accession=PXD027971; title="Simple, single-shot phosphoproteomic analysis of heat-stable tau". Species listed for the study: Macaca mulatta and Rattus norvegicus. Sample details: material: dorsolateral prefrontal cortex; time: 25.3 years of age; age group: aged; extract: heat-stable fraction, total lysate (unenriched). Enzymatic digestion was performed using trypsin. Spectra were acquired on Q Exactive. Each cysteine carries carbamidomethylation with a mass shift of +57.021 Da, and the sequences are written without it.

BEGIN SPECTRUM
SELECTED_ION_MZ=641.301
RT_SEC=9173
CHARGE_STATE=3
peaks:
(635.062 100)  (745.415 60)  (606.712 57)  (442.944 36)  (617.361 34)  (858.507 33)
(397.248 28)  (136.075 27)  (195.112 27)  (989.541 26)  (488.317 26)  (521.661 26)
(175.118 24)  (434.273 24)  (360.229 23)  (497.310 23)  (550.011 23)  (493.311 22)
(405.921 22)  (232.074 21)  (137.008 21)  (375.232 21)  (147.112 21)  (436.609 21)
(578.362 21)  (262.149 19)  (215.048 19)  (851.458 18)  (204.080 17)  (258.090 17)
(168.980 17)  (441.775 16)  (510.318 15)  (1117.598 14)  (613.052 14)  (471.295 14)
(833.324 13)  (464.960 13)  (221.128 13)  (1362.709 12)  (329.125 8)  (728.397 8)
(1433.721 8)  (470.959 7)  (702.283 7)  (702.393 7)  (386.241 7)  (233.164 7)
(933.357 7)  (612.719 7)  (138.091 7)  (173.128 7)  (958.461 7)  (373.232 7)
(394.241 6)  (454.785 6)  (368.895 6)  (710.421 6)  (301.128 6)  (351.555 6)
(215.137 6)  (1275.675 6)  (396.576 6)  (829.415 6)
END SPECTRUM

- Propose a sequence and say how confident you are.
  ACPCASSAQMLQELLSR
Estimated confidence: firm, 99%
Could also be: n/a

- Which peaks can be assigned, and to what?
  y6 at 745.415 | y5 at 617.361 | y7 at 858.507 | y8 at 989.541 | y4 at 488.317 | y1 at 175.118 | b2 at 232.074 | y3 at 375.232 | y2 at 262.149 | a2 at 204.080 | y9 at 1117.598 | y4-NH3 at 471.295 | y12 at 1362.709 | b3 at 329.125 | y6-NH3 at 728.397 | y13 at 1433.721 | b9 at 933.357 | a3 at 301.128 | y11 at 1275.675

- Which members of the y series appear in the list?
  y1, y2, y3, y4, y5, y6, y7, y8, y9, y11, y12 and y13.